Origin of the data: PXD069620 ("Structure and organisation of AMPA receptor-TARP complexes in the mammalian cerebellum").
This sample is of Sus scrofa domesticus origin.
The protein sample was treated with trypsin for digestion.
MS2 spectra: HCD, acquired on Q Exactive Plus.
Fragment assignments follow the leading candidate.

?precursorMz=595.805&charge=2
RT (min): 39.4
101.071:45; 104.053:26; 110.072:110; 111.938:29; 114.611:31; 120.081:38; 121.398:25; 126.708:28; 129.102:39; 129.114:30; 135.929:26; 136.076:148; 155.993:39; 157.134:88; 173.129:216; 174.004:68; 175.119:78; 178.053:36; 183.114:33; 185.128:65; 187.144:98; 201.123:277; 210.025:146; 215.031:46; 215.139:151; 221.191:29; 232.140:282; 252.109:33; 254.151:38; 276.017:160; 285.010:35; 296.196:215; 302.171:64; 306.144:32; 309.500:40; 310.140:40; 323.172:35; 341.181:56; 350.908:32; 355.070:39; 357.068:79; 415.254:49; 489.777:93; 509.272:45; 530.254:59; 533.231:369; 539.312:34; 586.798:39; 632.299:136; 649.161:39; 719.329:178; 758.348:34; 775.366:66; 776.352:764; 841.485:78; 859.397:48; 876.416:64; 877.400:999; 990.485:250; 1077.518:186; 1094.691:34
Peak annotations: 175.119 [y1+ +R], 232.140 [y2+ +G], 533.231 [y5+ +GEN(deam)], 632.299 [y6+ +V], 719.329 [y7+ +S], 776.352 [y8+ +G], 877.400 [y9+ +T], 990.485 [y10+ +I], 1077.518 [y11+ +S], 201.123 [b2+ +LS], 415.254 [b4+ +IT], 758.348 [y8-H2O+], 859.397 [y9-H2O+], 530.254 [y11-H2O++], 183.114 [b2-H2O+], 296.196 [b3-H2O+], 173.129 [a2+], 586.798 [precursor-H2O++], 187.144 [int(IT-CO)], 215.139 [int(IT)], 302.171 [int(SIT)], 129.114 [immonium R]
Match: LSITGSVGEN(deam)GR 0.98
Elemental formula: C48H83N15O20 | Theoretical neutral mass: 1189.5939 Da | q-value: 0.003 | Precursor neutral mass: 1189.595 Da | Residues whose order the peaks leave open: G8-N10